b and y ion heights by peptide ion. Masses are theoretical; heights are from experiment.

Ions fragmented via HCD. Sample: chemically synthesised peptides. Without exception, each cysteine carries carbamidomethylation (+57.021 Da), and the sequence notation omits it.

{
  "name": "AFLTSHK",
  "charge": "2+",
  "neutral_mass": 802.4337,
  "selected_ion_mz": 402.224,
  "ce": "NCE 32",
  "data": [[147.113, 110, "y1"], [219.113, 480, "b2"], [284.172, 400, "y2"], [293.171, 40, "y5++"], [332.197, 20, "b3"], [366.706, 70, "y6++"], [371.204, 300, "y3"], [472.251, 739, "y4"], [585.336, 999, "y5"], [732.404, 120, "y6"]]
}

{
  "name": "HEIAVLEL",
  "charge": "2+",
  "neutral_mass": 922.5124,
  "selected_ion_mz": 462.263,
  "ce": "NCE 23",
  "data": [[132.102, 480, "y1"], [261.145, 150, "y2"], [267.109, 60, "b2"], [275.653, 20, "b5++"], [332.195, 100, "b6++"], [374.229, 50, "y3"], [380.193, 60, "b3"], [396.716, 50, "b7++"], [451.230, 150, "b4"], [550.298, 999, "b5"], [663.382, 999, "b6"], [792.425, 739, "b7"]]
}

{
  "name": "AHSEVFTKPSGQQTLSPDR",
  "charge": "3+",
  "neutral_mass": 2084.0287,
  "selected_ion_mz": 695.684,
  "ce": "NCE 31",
  "data": [[175.119, 180, "y1"], [209.103, 999, "b2"], [296.135, 150, "b3"], [387.199, 110, "y3"], [425.178, 100, "b4"], [474.231, 160, "y4"], [524.246, 130, "b5"], [587.315, 80, "y5"], [593.297, 230, "y11++"], [635.315, 20, "b12++"], [657.344, 120, "y12++"], [671.315, 70, "b6"], [688.362, 160, "y6"], [707.868, 50, "y13++"], [772.362, 50, "b7"], [781.402, 140, "y14++"], [816.421, 100, "y7"], [830.936, 70, "y15++"], [895.458, 80, "y16++"], [900.457, 20, "b8"], [938.974, 340, "y17++"], [944.480, 30, "y8"], [1001.501, 70, "y9"], [1088.533, 80, "y10"], [1185.586, 649, "y11"], [1313.681, 50, "y12"], [1414.729, 40, "y13"], [1561.797, 20, "y14"]]
}

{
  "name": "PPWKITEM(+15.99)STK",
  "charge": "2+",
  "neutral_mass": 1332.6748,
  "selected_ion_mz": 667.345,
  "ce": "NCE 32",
  "data": [[147.113, 350, "y1"], [195.113, 100, "b2"], [248.160, 210, "y2"], [335.193, 170, "y3"], [381.192, 180, "b3"], [477.252, 70, "y8++"], [482.228, 150, "y4"], [509.287, 250, "b4"], [570.292, 310, "y9++"], [611.271, 70, "y5"], [618.818, 999, "y10++"], [622.371, 70, "b5"], [712.318, 320, "y6"], [723.419, 40, "b6"], [825.402, 470, "y7"], [852.461, 90, "b7"], [953.497, 400, "y8"], [999.497, 40, "b8"], [1086.529, 40, "b9"], [1139.577, 210, "y9"], [1187.577, 60, "b10"], [1236.629, 150, "y10"]]
}

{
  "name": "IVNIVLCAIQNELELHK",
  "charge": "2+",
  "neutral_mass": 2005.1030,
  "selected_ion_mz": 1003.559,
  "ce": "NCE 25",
  "data": [[284.172, 384, "y2"], [327.203, 999, "b3"], [397.256, 307, "y3"], [440.287, 922, "b4"], [526.298, 230, "y4"], [539.355, 692, "b5"], [639.382, 154, "y5"], [652.439, 384, "b6"], [734.385, 77, "y12++"], [768.425, 154, "y6"], [783.919, 154, "y13++"], [812.470, 154, "b7"], [840.461, 77, "y14++"], [882.468, 384, "y7"], [883.507, 307, "b8"], [897.483, 307, "y15++"], [930.506, 77, "b16++"], [996.591, 307, "b9"], [1010.527, 615, "y8"], [1123.611, 384, "y9"], [1194.648, 461, "y10"], [1354.678, 922, "y11"], [1367.735, 77, "b12"], [1467.762, 922, "y12"], [1566.831, 461, "y13"]]
}

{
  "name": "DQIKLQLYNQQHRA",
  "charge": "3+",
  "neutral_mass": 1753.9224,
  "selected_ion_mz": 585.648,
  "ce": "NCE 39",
  "data": [[192.111, 40, "y3++"], [244.093, 999, "b2"], [246.156, 180, "y2"], [256.140, 20, "y4++"], [357.177, 200, "b3"], [363.711, 20, "b6++"], [377.191, 30, "y6++"], [383.215, 340, "y3"], [458.723, 30, "y7++"], [485.272, 30, "b4"], [511.274, 250, "y4"], [515.265, 30, "y8++"], [579.294, 20, "y9++"], [598.356, 140, "b5"], [635.836, 30, "y10++"], [639.332, 240, "y5"], [699.884, 60, "y11++"], [726.414, 180, "b6"], [753.375, 440, "y6"], [756.426, 150, "y12++"], [839.499, 50, "b7"], [916.438, 230, "y7"], [1029.522, 110, "y8"], [1157.581, 70, "y9"], [1270.665, 30, "y10"]]
}